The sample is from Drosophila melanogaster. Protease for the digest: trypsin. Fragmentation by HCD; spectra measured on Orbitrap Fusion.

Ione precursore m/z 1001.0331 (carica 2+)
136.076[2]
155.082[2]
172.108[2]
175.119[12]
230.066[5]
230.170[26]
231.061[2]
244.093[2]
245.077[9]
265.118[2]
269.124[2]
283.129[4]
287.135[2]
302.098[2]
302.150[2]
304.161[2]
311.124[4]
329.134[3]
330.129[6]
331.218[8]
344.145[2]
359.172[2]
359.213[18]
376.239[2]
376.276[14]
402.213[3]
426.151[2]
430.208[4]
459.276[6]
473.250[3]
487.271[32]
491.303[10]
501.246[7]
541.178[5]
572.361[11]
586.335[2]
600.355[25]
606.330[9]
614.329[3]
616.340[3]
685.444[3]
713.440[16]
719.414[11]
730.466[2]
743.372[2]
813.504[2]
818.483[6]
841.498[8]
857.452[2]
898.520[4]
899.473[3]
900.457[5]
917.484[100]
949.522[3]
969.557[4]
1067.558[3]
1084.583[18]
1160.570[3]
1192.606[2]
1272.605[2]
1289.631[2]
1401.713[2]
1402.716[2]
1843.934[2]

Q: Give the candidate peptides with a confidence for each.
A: (+229.16)-EQLLQGADPGFGAAIER
Assignment confidence: 99%
Alternatives: n/a

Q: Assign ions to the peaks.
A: 175.119 (y1) | 304.161 (y2) | 616.340 (y6) | 917.484 (y9) | 1160.570 (y12) | 1401.713 (y14) | 359.213 (b1) | 487.271 (b2) | 600.355 (b3) | 713.440 (b4) | 841.498 (b5) | 898.520 (b6) | 969.557 (b7) | 1084.583 (b8) | 287.135 (y2-NH3) | 899.473 (y9-H2O) | 900.457 (y9-NH3) | 1067.558 (b8-NH3) | 331.218 (a1) | 459.276 (a2) | 572.361 (a3) | 685.444 (a4) | 813.504 (a5) | 155.082 (internal PG) | 244.093 (internal GAD) | 302.150 (internal PGF) | 359.172 (internal PGFG) | 430.208 (internal PGFGA) | 501.246 (internal PGFGAA) | 230.170 (tag ion) | 1402.716 (y14 13C)

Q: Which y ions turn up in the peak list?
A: y1, y2, y6, y9, y12 and y14.

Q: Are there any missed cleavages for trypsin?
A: Zero missed sites.

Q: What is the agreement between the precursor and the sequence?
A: Referenced to the computed m/z of 1001.0338, the error is -0.7 ppm.

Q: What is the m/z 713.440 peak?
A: Peak at m/z 713.440, assigned b4: the first 4 residues (EQLL), charge 1+.